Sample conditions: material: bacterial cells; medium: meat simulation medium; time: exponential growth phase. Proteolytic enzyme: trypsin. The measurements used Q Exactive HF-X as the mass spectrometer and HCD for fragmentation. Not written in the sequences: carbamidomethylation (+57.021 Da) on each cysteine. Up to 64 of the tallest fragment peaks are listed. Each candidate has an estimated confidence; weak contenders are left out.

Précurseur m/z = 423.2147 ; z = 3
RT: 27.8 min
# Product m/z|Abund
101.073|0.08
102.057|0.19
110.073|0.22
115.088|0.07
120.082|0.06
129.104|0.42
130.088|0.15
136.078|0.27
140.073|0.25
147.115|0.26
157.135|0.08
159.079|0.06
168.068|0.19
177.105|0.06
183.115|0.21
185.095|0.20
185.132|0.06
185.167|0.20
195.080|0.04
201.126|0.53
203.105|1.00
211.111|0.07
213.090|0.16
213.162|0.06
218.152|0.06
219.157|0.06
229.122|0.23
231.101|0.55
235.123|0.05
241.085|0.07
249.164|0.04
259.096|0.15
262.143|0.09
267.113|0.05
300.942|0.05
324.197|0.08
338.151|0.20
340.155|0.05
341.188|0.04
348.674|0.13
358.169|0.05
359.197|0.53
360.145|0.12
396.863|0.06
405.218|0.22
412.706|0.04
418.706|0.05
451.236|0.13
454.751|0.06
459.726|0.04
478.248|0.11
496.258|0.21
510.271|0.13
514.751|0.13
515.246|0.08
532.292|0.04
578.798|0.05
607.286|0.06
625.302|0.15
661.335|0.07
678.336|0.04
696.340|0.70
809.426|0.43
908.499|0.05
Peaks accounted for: 147.12 = y1, 262.14 = y2, 359.20 = y3, 496.26 = y4, 625.30 = y5, 696.34 = y6, 348.67 = y6(2+), 809.43 = y7, 405.22 = y7(2+), 908.50 = y8, 454.75 = y8(2+), 231.10 = b2, 360.15 = b3, 129.10 = y1-H2O, 130.09 = y1-NH3, 341.19 = y3-H2O, 478.25 = y4-H2O, 607.29 = y5-H2O, 678.34 = y6-H2O, 510.27 = y9-H2O(2+), 213.09 = b2-H2O, 203.11 = a2, 157.14 = int(IA-CO), 185.13 = int(IA), 185.17 = int(VI-CO), 201.13 = int(EV-CO), 211.11 = int(EV-H2O), 213.16 = int(VI), 229.12 = int(EV), 235.12 = int(HP), 241.09 = int(EE-H2O), 259.10 = int(EE), 267.11 = int(EH), 338.15 = int(AEH), 451.24 = int(IAEH), 102.06 = Imm-E, 110.07 = Imm-H
Proposed sequence: TEEVIAEHPDK
Chance of being right: 0.99
Alternatives: -
Chemical formula: C54H86N14O21
Backbone bonds with an ion: 9 of 10
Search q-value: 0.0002
Taxon: Carnobacterium maltaromaticum
Residues the ladder does not order: T1-E2